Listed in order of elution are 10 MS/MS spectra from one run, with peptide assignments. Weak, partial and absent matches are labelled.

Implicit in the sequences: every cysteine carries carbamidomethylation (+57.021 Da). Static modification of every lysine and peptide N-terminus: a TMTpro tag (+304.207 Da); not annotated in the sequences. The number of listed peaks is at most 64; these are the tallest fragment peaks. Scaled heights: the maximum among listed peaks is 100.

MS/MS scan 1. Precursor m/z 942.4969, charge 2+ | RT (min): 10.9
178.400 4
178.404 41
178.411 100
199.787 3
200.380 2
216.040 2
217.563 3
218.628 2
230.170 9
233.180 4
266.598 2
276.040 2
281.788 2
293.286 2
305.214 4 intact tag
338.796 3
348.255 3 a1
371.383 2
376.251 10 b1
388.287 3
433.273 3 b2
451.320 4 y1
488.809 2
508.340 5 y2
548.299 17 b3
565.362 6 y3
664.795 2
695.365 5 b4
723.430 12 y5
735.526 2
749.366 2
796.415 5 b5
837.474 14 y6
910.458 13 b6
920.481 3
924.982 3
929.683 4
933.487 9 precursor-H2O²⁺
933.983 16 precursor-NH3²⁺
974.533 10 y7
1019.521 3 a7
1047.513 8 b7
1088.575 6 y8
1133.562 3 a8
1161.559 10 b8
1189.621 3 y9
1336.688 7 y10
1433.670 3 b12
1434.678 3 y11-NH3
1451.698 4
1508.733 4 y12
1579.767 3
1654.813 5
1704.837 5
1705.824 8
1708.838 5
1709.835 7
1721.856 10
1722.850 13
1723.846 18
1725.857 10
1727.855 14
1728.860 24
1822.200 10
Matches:
- AGDFTNHNGTGGK [secure]
Monoisotopic mass: 1882.9783 Da; Share of listed intensity explained: 35%; Species: Homo sapiens; Precursor neutral mass: 1882.979 Da

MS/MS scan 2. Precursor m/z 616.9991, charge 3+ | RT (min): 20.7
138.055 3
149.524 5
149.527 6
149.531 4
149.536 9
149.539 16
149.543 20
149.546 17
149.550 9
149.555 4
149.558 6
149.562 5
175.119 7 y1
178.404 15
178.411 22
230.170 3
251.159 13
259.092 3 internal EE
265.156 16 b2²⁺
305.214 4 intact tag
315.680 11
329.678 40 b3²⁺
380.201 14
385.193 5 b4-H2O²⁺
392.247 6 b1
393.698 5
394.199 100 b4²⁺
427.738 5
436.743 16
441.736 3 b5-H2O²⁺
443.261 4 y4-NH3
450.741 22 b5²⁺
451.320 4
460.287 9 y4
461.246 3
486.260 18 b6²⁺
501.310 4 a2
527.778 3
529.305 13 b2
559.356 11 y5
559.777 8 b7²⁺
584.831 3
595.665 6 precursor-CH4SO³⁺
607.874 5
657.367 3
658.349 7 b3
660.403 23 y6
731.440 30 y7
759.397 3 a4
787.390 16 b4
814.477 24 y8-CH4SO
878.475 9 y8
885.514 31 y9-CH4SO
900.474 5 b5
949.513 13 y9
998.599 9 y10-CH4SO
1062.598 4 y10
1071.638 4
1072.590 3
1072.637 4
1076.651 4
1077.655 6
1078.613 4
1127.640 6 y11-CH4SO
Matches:
- SHEEIAM[Oxidation]ATVTALR [secure]
Monoisotopic mass: 1847.9736 Da; Share of listed intensity explained: 64%; Species: Homo sapiens; Precursor neutral mass: 1847.975 Da

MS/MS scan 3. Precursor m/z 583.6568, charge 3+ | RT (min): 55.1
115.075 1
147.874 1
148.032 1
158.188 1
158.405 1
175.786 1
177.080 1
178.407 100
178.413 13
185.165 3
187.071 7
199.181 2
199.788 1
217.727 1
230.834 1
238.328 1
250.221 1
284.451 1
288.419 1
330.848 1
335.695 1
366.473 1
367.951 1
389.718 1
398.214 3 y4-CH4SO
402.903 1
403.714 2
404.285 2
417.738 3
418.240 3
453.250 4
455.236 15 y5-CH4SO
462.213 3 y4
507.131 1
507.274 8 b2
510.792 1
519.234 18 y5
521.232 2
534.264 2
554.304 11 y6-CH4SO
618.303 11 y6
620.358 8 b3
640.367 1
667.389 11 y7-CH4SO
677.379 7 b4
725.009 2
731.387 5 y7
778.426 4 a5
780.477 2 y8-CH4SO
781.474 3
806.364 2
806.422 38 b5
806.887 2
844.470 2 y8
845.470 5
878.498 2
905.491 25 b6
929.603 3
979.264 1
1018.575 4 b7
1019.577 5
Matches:
- SDIGEVILVGGM[Oxidation]T[Dehydrated]R [probable]
Monoisotopic mass: 1747.9463 Da; Share of listed intensity explained: 47%; Species: Homo sapiens; Precursor neutral mass: 1747.949 Da

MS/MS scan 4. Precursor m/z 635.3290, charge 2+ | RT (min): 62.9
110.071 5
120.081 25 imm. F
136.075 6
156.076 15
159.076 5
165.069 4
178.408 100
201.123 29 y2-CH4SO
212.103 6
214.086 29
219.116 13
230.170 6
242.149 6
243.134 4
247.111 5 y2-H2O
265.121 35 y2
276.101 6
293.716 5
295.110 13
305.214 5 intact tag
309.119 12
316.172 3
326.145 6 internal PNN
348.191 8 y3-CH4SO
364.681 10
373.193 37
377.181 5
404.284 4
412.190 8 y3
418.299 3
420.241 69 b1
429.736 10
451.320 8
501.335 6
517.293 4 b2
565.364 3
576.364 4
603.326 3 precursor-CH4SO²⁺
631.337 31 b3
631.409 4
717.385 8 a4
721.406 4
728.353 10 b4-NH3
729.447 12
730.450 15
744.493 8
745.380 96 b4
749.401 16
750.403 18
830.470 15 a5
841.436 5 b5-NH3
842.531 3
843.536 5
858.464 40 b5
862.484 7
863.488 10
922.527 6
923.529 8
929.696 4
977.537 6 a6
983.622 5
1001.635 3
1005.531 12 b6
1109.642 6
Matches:
- DPNNLFM[Oxidation]V [secure]
Monoisotopic mass: 1268.6396 Da; Share of listed intensity explained: 47%; Species: Homo sapiens; Precursor neutral mass: 1268.643 Da

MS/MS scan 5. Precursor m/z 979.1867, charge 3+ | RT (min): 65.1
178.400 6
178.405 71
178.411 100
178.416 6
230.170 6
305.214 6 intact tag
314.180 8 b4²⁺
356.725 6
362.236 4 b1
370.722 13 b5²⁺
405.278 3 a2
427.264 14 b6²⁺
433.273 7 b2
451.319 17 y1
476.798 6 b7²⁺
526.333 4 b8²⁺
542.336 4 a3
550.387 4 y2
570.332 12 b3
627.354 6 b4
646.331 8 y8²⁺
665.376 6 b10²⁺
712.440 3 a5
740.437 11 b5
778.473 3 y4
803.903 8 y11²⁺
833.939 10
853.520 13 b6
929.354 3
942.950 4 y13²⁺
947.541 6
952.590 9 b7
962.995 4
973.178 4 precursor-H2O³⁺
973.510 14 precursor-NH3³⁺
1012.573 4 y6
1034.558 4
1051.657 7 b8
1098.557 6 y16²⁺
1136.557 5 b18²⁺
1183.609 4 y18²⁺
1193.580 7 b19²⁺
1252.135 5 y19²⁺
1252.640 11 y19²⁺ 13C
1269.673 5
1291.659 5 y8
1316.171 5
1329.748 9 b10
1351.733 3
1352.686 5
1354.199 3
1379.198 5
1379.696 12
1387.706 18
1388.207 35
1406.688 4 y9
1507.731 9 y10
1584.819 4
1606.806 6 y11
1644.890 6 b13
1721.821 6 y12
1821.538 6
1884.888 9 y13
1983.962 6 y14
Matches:
- GAHGIIVVYDVTDQESFNNVK plus a sodium ion in place of a proton (+21.982 Da), site not determined [probable]
Species: Homo sapiens; Precursor neutral mass: 2934.538 Da

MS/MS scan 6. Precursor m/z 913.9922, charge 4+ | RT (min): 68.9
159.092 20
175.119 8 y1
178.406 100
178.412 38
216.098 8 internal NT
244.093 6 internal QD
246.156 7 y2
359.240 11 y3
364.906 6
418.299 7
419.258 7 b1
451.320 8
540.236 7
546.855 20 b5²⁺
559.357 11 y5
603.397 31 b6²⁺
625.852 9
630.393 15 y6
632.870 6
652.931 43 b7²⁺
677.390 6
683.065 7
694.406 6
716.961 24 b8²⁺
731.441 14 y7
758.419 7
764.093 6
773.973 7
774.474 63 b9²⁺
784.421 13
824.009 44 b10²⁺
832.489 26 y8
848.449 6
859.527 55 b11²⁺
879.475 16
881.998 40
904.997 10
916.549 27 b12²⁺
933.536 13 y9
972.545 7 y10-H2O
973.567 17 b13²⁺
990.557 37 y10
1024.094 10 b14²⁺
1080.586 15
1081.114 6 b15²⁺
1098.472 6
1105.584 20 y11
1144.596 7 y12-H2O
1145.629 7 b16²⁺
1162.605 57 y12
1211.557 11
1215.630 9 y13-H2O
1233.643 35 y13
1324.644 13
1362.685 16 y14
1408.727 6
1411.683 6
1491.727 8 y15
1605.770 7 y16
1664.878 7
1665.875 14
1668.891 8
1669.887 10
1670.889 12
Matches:
- NIGAKLVQDVANNTNEEAGDGTTTATVLAR picked at isotope +1 [secure]
Monoisotopic mass: 3650.9361 Da; Share of listed intensity explained: 61%; Species: Homo sapiens; Precursor neutral mass: 3651.940 Da (M+1 peak)

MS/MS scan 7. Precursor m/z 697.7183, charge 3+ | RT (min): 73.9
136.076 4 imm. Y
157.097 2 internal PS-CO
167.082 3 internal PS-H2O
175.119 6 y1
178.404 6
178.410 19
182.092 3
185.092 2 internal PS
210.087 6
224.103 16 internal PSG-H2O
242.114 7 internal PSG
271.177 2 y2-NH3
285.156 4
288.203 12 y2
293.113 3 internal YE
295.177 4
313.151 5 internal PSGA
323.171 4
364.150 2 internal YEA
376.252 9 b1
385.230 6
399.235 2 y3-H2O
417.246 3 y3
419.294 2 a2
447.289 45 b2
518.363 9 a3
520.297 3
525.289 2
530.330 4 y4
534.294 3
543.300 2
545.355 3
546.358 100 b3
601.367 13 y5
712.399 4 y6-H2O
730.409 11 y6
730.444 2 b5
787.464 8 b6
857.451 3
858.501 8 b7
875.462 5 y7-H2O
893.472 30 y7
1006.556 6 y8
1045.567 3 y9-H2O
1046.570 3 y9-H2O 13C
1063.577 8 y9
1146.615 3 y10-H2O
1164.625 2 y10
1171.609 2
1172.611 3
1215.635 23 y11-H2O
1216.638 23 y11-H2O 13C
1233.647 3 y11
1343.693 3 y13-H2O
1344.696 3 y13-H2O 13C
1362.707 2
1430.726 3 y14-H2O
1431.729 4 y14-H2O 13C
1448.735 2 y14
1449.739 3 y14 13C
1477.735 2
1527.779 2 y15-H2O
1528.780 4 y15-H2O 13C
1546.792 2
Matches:
- AAVPSGAS[Dehydrated]TGIYEALELR [uncertain]
- AAVPSGAST[Dehydrated]GIYEALELR [outside chance]
Too few site-determining ions to place the modification firmly.
Precursor neutral mass: 2090.133 Da

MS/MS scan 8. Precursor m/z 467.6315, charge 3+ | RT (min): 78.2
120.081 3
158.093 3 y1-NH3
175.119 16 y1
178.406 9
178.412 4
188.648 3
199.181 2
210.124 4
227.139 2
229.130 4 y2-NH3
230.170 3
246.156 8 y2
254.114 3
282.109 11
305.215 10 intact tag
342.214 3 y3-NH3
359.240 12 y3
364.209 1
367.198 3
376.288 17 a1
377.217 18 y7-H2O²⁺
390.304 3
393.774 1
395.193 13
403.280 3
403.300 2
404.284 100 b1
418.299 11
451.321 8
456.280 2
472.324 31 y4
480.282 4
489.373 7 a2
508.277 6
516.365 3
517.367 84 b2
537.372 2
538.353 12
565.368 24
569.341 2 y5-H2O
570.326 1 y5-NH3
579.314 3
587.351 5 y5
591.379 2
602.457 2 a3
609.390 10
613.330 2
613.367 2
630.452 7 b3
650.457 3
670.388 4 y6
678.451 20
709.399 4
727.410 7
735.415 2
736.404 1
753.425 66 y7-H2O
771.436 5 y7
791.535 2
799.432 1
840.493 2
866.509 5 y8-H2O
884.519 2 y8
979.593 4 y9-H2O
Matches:
- VLITT[Dehydrated]DLLAR [favoured]
- VLIT[Dehydrated]TDLLAR [outside chance]
Too few site-determining ions to place the modification firmly.
Precursor neutral mass: 1399.873 Da

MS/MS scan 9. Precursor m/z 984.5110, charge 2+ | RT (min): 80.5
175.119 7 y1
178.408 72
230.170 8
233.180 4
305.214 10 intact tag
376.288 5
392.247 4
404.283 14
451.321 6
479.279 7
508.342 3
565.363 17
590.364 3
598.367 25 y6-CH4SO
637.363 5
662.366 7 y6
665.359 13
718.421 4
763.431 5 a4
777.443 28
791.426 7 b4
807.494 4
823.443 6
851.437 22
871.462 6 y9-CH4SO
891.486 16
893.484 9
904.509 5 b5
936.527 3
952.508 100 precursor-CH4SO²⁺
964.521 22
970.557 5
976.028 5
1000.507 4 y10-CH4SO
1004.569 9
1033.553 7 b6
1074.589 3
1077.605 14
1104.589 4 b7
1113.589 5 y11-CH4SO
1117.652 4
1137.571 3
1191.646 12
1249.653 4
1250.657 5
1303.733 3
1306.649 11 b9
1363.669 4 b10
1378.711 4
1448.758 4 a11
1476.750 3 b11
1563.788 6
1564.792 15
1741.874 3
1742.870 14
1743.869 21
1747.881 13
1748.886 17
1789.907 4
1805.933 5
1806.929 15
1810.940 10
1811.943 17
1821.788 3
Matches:
- FD[Dehydrated]EILEASDGIM[Oxidation]VAR [outside chance]
- FDE[Dehydrated]ILEASDGIM[Oxidation]VAR [outside chance]
Too few site-determining ions to place the modification firmly.
Precursor neutral mass: 1967.007 Da

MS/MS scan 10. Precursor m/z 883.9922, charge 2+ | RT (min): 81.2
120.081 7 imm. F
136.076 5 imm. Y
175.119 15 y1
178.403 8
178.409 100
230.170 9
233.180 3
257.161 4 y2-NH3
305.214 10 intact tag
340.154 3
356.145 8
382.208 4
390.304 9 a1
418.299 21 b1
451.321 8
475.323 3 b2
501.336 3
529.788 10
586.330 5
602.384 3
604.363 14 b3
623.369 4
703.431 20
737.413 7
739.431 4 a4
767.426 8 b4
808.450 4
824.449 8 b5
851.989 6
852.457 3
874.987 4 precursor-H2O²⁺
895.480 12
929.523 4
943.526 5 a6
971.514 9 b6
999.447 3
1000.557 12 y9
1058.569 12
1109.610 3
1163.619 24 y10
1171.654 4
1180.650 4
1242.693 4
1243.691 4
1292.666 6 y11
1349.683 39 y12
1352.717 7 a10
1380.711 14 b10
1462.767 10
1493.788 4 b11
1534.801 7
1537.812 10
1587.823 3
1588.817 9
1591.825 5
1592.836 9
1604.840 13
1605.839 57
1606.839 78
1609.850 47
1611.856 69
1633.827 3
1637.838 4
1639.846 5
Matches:
- LGEYGFQN[Ammonia-loss]ALIVR [uncertain]
- LGEYGFQ[Ammonia-loss]NALIVR [outside chance]
Too few site-determining ions to place the modification firmly.
Precursor neutral mass: 1765.970 Da

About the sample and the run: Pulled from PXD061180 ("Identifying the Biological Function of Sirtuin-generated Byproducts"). Organism(s): Homo sapiens. HCT116 NP-40 lysates treated 30 min with 1 mM metabolite or water, heated 48-58 °C, soluble fraction pooled, SP3 trypsin/LysC digestion, TMTpro labelling, basic RP fractionation (12 fractions), nanoLC-MS/MS on Orbitrap Fusion Lumos, HCD MS2. Sample details: strain: HCT116; material: cell lysate; extract: soluble fraction after 48-58 °C heat gradient; multiplexed treatments: water control, O-acetyl-ADP-ribose, ADP-ribose, nicotinamide, NAD, AMP (1 mM each). Cleavage enzyme: trypsin. Spectra were acquired by HCD fragmentation; the instrument was Orbitrap Fusion Lumos.